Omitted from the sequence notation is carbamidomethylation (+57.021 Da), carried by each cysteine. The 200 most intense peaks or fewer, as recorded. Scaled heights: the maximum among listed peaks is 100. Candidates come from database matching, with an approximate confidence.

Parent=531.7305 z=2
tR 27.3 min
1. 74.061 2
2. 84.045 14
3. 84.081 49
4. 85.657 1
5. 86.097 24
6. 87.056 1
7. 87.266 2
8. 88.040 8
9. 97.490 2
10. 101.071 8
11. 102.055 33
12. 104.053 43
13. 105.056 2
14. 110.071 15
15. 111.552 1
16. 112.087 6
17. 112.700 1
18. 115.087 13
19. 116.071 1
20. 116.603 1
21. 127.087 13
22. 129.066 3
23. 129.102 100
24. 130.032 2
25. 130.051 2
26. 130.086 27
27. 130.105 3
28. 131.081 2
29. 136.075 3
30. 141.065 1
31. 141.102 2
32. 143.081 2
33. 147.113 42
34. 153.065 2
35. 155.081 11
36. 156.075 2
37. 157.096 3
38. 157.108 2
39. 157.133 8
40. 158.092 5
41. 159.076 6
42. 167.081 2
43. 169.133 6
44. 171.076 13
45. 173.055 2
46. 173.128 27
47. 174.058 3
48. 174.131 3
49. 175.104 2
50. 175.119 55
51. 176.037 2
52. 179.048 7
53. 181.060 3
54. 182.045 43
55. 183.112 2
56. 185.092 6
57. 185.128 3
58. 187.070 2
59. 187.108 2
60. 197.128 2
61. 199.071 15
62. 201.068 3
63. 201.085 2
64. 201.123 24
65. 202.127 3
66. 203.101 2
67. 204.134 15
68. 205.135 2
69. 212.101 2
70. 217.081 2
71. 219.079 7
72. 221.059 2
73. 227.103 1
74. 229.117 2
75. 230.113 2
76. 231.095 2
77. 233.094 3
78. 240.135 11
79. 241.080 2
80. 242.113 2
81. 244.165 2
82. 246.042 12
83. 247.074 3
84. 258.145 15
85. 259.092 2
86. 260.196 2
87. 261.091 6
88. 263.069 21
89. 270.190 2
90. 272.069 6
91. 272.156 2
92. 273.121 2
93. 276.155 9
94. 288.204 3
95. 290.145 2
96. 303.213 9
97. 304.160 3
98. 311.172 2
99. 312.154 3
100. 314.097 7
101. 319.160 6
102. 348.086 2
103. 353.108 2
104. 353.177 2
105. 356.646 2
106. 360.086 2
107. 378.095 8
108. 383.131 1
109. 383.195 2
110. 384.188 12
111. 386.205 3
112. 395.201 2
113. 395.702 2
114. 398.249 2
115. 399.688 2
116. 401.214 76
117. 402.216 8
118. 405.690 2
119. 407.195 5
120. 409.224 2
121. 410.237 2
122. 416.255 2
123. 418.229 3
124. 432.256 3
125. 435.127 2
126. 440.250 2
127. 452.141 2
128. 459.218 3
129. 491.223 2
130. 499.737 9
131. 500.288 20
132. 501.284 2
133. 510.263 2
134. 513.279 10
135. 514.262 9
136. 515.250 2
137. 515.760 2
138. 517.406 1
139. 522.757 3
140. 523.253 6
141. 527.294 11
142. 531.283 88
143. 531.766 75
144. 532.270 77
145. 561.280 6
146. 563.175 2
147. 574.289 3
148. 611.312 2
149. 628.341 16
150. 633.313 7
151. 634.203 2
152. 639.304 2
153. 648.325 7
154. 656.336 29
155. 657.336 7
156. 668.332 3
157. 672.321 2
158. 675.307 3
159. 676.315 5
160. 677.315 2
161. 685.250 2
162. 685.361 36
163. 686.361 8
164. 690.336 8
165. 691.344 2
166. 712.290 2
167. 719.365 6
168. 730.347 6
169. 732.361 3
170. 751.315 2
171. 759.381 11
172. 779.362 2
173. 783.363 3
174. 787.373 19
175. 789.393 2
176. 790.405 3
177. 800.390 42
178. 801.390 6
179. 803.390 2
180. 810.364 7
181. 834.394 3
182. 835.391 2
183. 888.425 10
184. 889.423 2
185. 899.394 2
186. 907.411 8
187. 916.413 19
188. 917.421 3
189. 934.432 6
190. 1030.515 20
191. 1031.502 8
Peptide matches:
* DM[Oxidation]DGQVPER: 0.99
PTMs: oxidation on M2; Calculated mass: 1061.4448 Da; Error: +1.6 ppm; Matched intensity: 28%; Protein match: PWWP domain-containing DNA repair factor 3A (Pwwp3a, Q6DID5); Location: 610-618; Measured neutral mass: 1061.446 Da; Order taken from the database: D1-M2
Peak identities: 175.119 = y1+, 304.160 = y2+, 401.214 = y3+, 500.288 = y4+, 628.341 = y5+, 685.361 = y6+, 800.390 = y7+, 263.069 = b2+, 378.095 = b3+, 563.175 = b5+, 157.108 = y1-H2O+, 158.092 = y1-NH3+, 384.188 = y3-NH3+, 611.312 = y5-NH3+, 668.332 = y6-NH3+, 783.363 = y7-NH3+, 199.071 = b2-CH4SO+, 314.097 = b3-CH4SO+, 360.086 = b3-H2O+, 88.040 = a1+, 84.045 = imm E-H2O, 101.071 = imm Q, 102.055 = imm E, 104.053 = imm M, 112.087 = imm R-NH3, 105.056 = imm M M+1, 402.216 = y3+ M+1, 686.361 = y6+ M+1, 801.390 = y7+ M+1
Probably mixed in: RIQEEMEK/2 at m/z 531.77, with 147.113 = y1+, 270.190 = b2+, 276.155 = y2+, 398.249 = b3+, 407.195 = y3+, 527.294 = b4+, 656.336 = b5+, 787.373 = b6+, 916.413 = b7+

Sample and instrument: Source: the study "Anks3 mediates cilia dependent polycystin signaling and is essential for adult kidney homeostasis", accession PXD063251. The sample analysed here came from Mus musculus. The sample: strain: Pkd1 flox/flox; Pax8rtTA; TetOCre; material: primary kidney cell culture; extract: anti-Anks3 immunoprecipitate, 75 kDa gel band. Protein cleavage by trypsin. These spectra were measured on Q Exactive Plus.